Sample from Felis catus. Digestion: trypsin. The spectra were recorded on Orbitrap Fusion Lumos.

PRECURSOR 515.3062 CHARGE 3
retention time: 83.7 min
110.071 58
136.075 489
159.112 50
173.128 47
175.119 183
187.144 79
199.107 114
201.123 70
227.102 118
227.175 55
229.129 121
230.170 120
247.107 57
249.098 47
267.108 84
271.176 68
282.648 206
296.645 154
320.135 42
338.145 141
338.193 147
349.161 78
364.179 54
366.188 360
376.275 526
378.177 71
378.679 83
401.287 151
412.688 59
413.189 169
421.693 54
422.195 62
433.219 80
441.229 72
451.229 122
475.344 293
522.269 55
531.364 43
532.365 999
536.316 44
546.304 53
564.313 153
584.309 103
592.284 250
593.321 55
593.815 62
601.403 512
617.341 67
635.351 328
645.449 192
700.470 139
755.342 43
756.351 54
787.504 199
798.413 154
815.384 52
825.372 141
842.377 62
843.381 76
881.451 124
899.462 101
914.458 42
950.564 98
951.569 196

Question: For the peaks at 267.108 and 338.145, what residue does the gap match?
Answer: The two peaks differ by 71.037; this matches alanine (A), residue mass 71.037.

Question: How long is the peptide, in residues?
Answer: Number of residues: 12.

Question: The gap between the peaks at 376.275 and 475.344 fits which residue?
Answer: The residue matching the gap of 99.069 is valine (V), residue mass 99.068.

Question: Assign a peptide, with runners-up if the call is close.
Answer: EHALLAYTLGVK[+229.1629]
ID confidence: almost certain

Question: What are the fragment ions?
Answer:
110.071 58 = imm H
136.075 489 = imm Y
159.112 50 = unassigned
173.128 47 = unassigned
175.119 183 = unassigned
187.144 79 = unassigned
199.107 114 = unassigned
201.123 70 = unassigned
227.102 118 = unassigned
227.175 55 = int. LL
229.129 121 = unassigned
230.170 120 = tag ion
247.107 57 = unassigned
249.098 47 = b(2)-H2O
267.108 84 = b(2)
271.176 68 = unassigned
282.648 206 = unassigned
296.645 154 = unassigned
320.135 42 = b(3)-H2O
338.145 141 = b(3)
338.193 147 = unassigned
349.161 78 = unassigned
364.179 54 = unassigned
366.188 360 = unassigned
376.275 526 = y(1)
378.177 71 = unassigned
378.679 83 = unassigned
401.287 151 = unassigned
412.688 59 = unassigned
413.189 169 = unassigned
421.693 54 = unassigned
422.195 62 = unassigned
433.219 80 = b(4)-H2O
441.229 72 = b(8)-H2O^2
451.229 122 = b(4)
475.344 293 = y(2)
522.269 55 = unassigned
531.364 43 = unassigned
532.365 999 = y(3)
536.316 44 = a(5)
546.304 53 = b(5)-H2O
564.313 153 = b(5)
584.309 103 = unassigned
592.284 250 = unassigned
593.321 55 = unassigned
593.815 62 = unassigned
601.403 512 = unassigned
617.341 67 = b(6)-H2O
635.351 328 = b(6)
645.449 192 = y(4)
700.470 139 = unassigned
755.342 43 = unassigned
756.351 54 = unassigned
787.504 199 = unassigned
798.413 154 = b(7)
815.384 52 = unassigned
825.372 141 = unassigned
842.377 62 = unassigned
843.381 76 = unassigned
881.451 124 = b(8)-H2O
899.462 101 = b(8)
914.458 42 = unassigned
950.564 98 = unassigned
951.569 196 = unassigned

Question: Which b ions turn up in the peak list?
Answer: b2, b3, b4, b5, b6, b7 and b8.